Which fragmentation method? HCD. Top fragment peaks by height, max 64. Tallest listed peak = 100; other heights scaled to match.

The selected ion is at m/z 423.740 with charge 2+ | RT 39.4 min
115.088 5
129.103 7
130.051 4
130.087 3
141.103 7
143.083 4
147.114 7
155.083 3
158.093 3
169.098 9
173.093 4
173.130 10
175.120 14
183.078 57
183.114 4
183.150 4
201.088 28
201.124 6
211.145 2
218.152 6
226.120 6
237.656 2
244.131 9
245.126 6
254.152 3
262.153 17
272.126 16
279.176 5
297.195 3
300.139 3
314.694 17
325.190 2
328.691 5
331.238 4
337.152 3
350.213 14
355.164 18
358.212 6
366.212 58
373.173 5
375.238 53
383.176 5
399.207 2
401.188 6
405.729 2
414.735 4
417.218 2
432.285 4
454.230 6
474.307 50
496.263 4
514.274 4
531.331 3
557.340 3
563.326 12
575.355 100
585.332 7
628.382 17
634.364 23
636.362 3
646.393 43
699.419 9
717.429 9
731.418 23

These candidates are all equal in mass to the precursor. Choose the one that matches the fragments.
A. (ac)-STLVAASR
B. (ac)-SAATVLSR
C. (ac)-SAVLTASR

(ac)-SAATVLSR, labeled B.

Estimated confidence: 0.99
Identified fragments: 115.088 is internal AA-28 | 130.051 is b1 | 143.083 is internal AA | 158.093 is y1-17 | 173.093 is a2 | 173.130 is internal TV-28 | 175.120 is y1 | 183.078 is b2-18 | 183.114 is internal TV-18 | 201.088 is b2 | 201.124 is internal TV | 237.656 is y4(2+) | 244.131 is a3 | 245.126 is y2-17 | 262.153 is y2 | 272.126 is b3 | 279.176 is y5-18(2+) | 314.694 is y6-18(2+) | 350.213 is y7-18(2+) | 355.164 is b4-18 | 358.212 is y3-17 | 373.173 is b4 | 375.238 is y3 | 414.735 is prec-18(2+) | 454.230 is b5-18 | 474.307 is y4 | 557.340 is y5-18 | 575.355 is y5 | 585.332 is b6 | 628.382 is y6-18 | 646.393 is y6 | 699.419 is y7-18 | 717.429 is y7